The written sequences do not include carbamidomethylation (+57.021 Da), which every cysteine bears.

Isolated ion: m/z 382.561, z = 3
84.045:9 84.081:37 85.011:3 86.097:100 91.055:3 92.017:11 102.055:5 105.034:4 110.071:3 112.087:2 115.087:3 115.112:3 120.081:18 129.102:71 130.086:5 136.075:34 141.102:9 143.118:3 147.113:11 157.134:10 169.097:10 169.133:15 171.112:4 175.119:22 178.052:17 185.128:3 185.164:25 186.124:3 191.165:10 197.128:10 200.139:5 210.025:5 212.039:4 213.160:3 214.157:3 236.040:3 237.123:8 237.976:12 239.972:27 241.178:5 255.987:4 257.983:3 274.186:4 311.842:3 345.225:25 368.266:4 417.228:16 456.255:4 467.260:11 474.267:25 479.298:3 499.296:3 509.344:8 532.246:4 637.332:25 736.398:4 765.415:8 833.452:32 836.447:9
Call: LAKPVYEAVR (prob. 99%)
Monoisotopic mass: 1144.6604 Da; Explained intensity: 53%; Bonds covered: 8 of 9; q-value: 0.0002; Neutral mass: 1144.661 Da; Stretches of unproven order: L1-A2
What each peak is:
imm. E-H2O: 84.045
imm. K-NH3: 84.081
imm. L/I: 86.097
imm. E: 102.055
imm. R-NH3: 112.087
imm. Y: 136.075
internal-AV-CO: 143.118
a2: 157.134
internal-AV: 171.112
y1: 175.119
b2: 185.128
b4-NH3++: 197.128
internal-AK: 200.139
y2: 274.186
y3: 345.225
y7++: 417.228
y4-H2O: 456.255
y4: 474.267
b5: 509.344
y5: 637.332
y6: 736.398
y7: 833.452

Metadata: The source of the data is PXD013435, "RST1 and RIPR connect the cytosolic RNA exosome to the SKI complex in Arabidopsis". Organism(s): Arabidopsis thaliana. Experimental condition: strain: Col-0; material: flower buds. The proteins underwent trypsin digestion. Spectrometer: Q Exactive.